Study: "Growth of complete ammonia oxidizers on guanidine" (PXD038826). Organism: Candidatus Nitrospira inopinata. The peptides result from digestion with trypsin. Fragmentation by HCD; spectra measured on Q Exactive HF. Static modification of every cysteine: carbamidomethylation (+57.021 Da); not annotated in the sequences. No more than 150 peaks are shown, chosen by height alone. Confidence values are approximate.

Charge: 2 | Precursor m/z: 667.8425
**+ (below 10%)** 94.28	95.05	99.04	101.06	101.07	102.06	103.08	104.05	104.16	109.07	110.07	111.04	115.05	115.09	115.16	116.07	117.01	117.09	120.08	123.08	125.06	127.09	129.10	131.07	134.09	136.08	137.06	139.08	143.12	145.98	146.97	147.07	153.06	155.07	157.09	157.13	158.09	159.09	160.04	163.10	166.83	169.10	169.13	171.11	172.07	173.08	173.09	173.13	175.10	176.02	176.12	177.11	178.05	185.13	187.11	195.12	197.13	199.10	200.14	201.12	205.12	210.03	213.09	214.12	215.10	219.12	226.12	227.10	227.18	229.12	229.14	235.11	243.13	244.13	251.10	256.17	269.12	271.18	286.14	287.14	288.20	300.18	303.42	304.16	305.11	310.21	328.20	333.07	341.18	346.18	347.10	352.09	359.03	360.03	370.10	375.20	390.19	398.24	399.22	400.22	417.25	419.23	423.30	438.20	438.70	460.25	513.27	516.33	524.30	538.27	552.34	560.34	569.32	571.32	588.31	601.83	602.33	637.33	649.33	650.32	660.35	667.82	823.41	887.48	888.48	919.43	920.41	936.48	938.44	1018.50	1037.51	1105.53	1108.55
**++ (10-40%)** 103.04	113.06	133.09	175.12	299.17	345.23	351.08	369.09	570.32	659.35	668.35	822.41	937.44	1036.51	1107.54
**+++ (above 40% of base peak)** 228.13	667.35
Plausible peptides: {"(carb)-ALAVDYAQDGIR": 0.85, "other": 0.15}
Modifications: carbamylation on the N-terminus
Formula: C57H91N17O20
Monoisotopic mass: 1333.6626 Da
Cleavages seen: 11 of 11
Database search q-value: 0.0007
Source protein: 2-(R)-hydroxypropyl-CoM dehydrogenase (xecD, A0A0S4KPC8)
Residues: 169-180
Measured neutral mass: 1333.670 Da
Order not fixed by the main ion series: none
Assigned peaks:
b2+ 228.13
b3+ 299.17
y8+ 937.44
y9+ 1036.51
y1+ 175.12
y3+ 345.23
y7+ 822.41
y6+ 659.35
y10+ 1107.54
internal LA 185.13
y8+ isotope 938.44
immonium Y 136.08
y5+ 588.31
internal AV-CO 143.12
b1+ 115.05
y9+ isotope 1037.51
a2+ 200.14
internal AV 171.11
b4+ 398.24
internal LA-CO 157.13
internal YA 235.11
y7+ isotope 823.41
internal AVD 286.14
y4+ 460.25
internal LAVD 399.22
y10+ isotope 1108.55
b3+ isotope 300.18
b2+ isotope 229.14
y6+ isotope 660.35
y9-H2O+ 1018.50
y8-NH3+ 920.41
y1-NH3+ 158.09
y2+ 288.20
internal VD-CO 187.11
immonium Q 101.07
a3+ 271.18
y8-H2O+ 919.43
y3-NH3+ 328.20
internal VD 215.10
b5+ 513.27
y1+ isotope 176.12